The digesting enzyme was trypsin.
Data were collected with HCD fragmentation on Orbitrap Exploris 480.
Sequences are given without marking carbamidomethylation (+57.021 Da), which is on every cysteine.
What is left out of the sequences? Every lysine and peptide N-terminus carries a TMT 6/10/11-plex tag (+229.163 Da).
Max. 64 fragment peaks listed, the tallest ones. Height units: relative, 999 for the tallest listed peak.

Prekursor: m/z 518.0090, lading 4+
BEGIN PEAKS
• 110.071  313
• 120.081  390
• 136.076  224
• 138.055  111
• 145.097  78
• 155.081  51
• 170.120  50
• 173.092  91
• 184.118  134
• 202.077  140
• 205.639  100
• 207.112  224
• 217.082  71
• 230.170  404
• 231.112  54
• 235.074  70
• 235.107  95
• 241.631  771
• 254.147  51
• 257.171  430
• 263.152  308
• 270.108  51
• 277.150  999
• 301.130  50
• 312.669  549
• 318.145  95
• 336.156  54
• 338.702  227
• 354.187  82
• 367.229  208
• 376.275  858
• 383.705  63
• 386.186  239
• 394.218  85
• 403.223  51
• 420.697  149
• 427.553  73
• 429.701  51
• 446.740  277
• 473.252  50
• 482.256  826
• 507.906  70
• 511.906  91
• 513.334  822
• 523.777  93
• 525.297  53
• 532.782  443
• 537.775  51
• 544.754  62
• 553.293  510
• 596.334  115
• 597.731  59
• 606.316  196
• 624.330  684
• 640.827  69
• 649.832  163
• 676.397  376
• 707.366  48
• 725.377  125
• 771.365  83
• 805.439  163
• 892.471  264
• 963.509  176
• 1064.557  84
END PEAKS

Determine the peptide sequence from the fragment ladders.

For precursor m/z 518.0090 and charge 4+: neutral mass 2068.007 Da.

y ions read from the C-terminal end; the starting point is water plus a proton (19.018):
y1 376.275: +357.257 = K(+229.16)
y2 513.334: +137.059 = H
y3 676.397: +163.063 = Y
y4 805.439: +129.042 = E
y5 892.471: +87.032 = S
y6 963.509: +71.038 = A
y7 1064.557: +101.048 = T
Remainder from the last y ion to MH+: 1004.46 = an unresolved gap

In the b series, reading runs from the N-terminus and begins at a proton (1.007):
b1 367.229: +366.222 = H with the terminal +229.16
b2 482.256: +115.027 = D
b3 553.293: +71.037 = A
b4 624.330: +71.037 = A
b5 771.365: +147.035 = M(+15.99)

From b 771.365, y 1064.557 and the neutral mass: 234.10 = tentatively A + Y, or F + S, or H + P, order unknown

Putting the steps together: HDAAM[Oxidation]{234.10}TASEYHK. This is not a full sequence.

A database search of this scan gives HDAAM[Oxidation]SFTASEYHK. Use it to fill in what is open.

Gap 234.10 -> SF (234.100)
Whole peptide: calculated 2068.009 Da, measured 2068.007.

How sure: 0.99
Peak assignments: {"Imm-H": 110.071, "Imm-F": 120.081, "Imm-Y": 136.076, "internal TA-CO": 145.097, "internal TA-H2O": 155.081, "internal TA": 173.092, "b1 2+": 184.118, "internal SF-CO": 207.112, "internal SE": 217.082, "tag ion": 230.170, "internal M[Oxidation]S": 235.074, "internal SF": 235.107, "b2 2+": 241.631, "y2 2+": 257.171, "b3 2+": 277.150, "internal YH": 301.130, "b4 2+": 312.669, "internal SFT-H2O": 318.145, "internal SFT": 336.156, "y3 2+": 338.702, "b1": 367.229, "y1": 376.275, "b5 2+": 386.186, "y4-H2O 2+": 394.218, "y4 2+": 403.223, "b6-H2O 2+": 420.697, "b6 2+": 429.701, "y5 2+": 446.740, "y6-H2O 2+": 473.252, "b2": 482.256, "y2": 513.334, "y7-H2O 2+": 523.777, "a3": 525.297, "y7 2+": 532.782, "b8-H2O 2+": 544.754, "b3": 553.293, "a4": 596.334, "y8 2+": 606.316, "b4": 624.330, "y9-H2O 2+": 640.827, "y9 2+": 649.832, "y3": 676.397, "b5-CH4SO": 707.366, "b5": 771.365, "y4": 805.439, "y5": 892.471, "y6": 963.509, "y7": 1064.557}